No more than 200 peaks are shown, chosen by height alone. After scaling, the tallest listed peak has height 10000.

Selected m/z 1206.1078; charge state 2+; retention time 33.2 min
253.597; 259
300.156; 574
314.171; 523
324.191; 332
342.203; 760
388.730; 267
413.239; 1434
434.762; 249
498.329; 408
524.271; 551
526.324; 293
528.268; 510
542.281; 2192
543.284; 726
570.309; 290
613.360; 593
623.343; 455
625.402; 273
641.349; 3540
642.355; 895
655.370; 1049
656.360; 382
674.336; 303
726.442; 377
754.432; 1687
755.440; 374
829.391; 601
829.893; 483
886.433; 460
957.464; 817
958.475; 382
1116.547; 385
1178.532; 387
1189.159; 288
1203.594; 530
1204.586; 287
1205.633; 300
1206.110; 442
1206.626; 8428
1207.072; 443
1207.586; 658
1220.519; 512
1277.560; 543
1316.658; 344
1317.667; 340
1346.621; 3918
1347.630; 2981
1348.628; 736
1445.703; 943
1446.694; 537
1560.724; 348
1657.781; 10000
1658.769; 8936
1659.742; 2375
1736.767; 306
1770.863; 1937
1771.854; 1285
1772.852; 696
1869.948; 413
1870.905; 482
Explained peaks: 300.156 internal-AEV; 314.171 internal-LAE; 324.191 b3-H2O; 342.203 b3; 413.239 b4; 524.271 b5-H2O; 528.268 y4-NH3; 542.281 b5; 543.284 b5 M+1; 613.360 a6; 623.343 b6-H2O; 641.349 b6; 642.355 b6 M+1; 674.336 y5; 726.442 a7; 754.432 b7; 755.440 b7 M+1; 829.391 y14^2+; 829.893 y14^2+ M+1; 957.464 y8; 958.475 y8 M+1; 1206.110 precursor^2+; 1346.621 y11; 1347.630 y11 M+1; 1348.628 y11 M+2; 1445.703 y12; 1446.694 y12 M+1; 1560.724 y13; 1657.781 y14; 1770.863 y15; 1771.854 y15 M+1; 1772.852 y15 M+2; 1869.948 y16
Call: EVLAEVLPDVPYEGPEEEQLR
Conf.: 0.99
Modifications: none | Molecular formula: C107H167N25O38 | Calculated mass: 2410.1904 Da | Share of listed intensity explained: 59% | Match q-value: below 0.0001 | From protein: ATP-dependent protease La (LON) domain protein (MXAN_6852, Q1CXA4) | Protein's organism: Myxococcus xanthus | Neutral mass: 2410.201 Da | Order taken from the database: E1-L3, P11-E13, G14-E16, E17-R21

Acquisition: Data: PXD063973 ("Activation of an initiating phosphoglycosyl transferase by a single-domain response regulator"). Organism: Myxococcus xanthus DK 1622. Conditions of this sample: strain: DK1622 background; material: cells. The enzyme used for digestion was trypsin. Note that the data were acquired on Orbitrap Exploris 480 with HCD fragmentation.